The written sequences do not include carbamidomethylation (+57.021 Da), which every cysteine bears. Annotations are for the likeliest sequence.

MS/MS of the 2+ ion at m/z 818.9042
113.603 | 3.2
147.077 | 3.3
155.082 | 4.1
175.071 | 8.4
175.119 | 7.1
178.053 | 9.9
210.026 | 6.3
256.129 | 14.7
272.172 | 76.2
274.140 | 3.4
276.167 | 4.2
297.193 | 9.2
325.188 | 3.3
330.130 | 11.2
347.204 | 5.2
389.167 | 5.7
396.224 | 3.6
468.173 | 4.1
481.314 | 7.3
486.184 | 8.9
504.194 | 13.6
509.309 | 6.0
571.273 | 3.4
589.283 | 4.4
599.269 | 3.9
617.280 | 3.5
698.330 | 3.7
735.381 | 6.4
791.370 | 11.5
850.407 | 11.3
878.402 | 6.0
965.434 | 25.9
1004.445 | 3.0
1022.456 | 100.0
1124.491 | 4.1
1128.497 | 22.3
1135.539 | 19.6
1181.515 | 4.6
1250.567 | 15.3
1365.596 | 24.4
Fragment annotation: 175.119 (y1 +R) | 272.172 (y2 +P) | 791.370 (y7) | 878.402 (y8 +S) | 965.434 (y9 +S) | 1128.497 (y10 +Y) | 698.330 (y13++ +PGI) | 396.224 (b5) | 509.309 (b6 +I) | 481.314 (a6) | 325.188 (int. LGPG)
Best hit: ALGPGIYSSPGSYDPR
ID confidence: 0.99
Next best: nothing close
Molecular formula: C73H109N19O24
Intensity explained: 35%
Backbone bonds with an ion: 8 of 15
Protein match: CCAAT/enhancer-binding protein epsilon (CEBPE, Q15744)
Protein's organism: Homo sapiens

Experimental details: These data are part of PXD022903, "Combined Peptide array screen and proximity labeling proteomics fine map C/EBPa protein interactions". The specimen is from Homo sapiens. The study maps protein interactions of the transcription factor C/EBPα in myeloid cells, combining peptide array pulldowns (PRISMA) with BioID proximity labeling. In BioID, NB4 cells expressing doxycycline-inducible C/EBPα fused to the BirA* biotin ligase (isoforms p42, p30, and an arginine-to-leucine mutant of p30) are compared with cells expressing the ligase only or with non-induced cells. Experimental condition: strain: NB4; material: cells; extract: neutravidin pulldown of biotinylated proteins; method: BioID, label-free DDA, Q Exactive HF-X. The enzyme used for digestion was trypsin. Precursors were fragmented using HCD.